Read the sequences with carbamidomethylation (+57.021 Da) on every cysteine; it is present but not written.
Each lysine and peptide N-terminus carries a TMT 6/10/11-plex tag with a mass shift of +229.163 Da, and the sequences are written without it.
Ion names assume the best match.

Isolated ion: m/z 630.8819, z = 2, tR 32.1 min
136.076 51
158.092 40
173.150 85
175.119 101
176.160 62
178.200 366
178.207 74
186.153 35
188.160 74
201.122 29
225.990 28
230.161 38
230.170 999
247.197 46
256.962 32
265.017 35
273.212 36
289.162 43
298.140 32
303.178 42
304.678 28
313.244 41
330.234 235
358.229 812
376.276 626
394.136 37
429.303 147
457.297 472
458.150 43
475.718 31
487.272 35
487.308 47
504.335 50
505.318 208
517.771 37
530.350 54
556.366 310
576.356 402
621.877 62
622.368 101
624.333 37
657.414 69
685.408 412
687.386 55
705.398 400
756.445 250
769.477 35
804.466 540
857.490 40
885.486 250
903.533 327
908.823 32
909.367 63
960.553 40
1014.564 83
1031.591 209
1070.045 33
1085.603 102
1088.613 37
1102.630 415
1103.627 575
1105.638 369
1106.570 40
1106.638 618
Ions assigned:
* 376.28 = y1 +K
* 505.32 = y2 +E
* 576.36 = y3 +A
* 705.40 = y4 +E
* 804.47 = y5 +V
* 903.53 = y6 +V
* 358.23 = b1 +Q
* 457.30 = b2 +V
* 556.37 = b3 +V
* 685.41 = b4 +E
* 756.45 = b5 +A
* 885.49 = b6 +E
* 487.31 = y2-H2O
* 687.39 = y4-H2O
* 330.23 = a1
* 429.30 = a2
* 657.41 = a4
* 857.49 = a6
* 621.88 = precursor-H2O^2
* 622.37 = precursor-NH3^2
* 230.17 = tag ion
Putative peptide: QVVEAEK, probability 0.99
Formula: C50[13C]8H99N11[15N]2O17 | Precursor error: +0.1 ppm | Intensity explained: 61% | Backbone bonds with an ion: 6 of 6 | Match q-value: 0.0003 | Protein's organism: Mus musculus

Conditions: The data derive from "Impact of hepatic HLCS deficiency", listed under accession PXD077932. Sample: Mus musculus. Cleaved with trypsin. Instrument: Orbitrap Fusion Lumos, HCD.